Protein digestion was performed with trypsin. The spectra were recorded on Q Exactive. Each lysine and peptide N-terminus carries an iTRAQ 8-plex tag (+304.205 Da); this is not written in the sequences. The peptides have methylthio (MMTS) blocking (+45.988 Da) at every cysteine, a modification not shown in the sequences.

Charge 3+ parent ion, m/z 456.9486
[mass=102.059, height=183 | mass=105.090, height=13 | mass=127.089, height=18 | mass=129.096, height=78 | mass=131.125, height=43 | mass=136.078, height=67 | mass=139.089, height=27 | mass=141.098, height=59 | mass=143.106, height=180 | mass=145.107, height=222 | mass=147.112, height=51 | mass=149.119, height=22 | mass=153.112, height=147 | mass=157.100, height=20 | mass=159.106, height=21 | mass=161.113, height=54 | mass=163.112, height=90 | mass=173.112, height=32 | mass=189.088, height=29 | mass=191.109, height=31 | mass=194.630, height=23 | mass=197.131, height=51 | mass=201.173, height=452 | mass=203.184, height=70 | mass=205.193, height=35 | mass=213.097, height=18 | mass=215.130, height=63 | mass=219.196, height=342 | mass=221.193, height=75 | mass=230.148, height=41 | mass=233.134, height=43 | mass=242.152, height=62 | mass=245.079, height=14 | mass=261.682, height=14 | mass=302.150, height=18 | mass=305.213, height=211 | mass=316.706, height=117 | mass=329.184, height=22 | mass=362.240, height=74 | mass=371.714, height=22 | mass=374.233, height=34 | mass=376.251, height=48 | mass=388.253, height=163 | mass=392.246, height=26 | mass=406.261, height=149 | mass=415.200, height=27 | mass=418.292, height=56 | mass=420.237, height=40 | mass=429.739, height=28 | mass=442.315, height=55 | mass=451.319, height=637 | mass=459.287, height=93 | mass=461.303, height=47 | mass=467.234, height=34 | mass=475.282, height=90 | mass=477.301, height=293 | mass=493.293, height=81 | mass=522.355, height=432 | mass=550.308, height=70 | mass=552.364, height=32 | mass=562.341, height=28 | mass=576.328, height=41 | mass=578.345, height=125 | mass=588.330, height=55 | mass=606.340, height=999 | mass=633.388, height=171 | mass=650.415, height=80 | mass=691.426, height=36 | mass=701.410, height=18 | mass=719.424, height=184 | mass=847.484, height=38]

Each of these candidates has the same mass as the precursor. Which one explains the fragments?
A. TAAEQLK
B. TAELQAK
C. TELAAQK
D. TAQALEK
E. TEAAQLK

Candidate B: TAELQAK.

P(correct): 0.99
Peak annotations:
451.319	y1+
522.355	y2+
261.682	y2++
650.415	y3+
406.261	b1+
477.301	b2+
606.340	b3+
719.424	b4+
847.484	b5+
633.388	y3-NH3+
459.287	b2-H2O+
588.330	b3-H2O+
701.410	b4-H2O+
578.345	a3+
691.426	a4+
242.152	int LQ
305.213	tag ion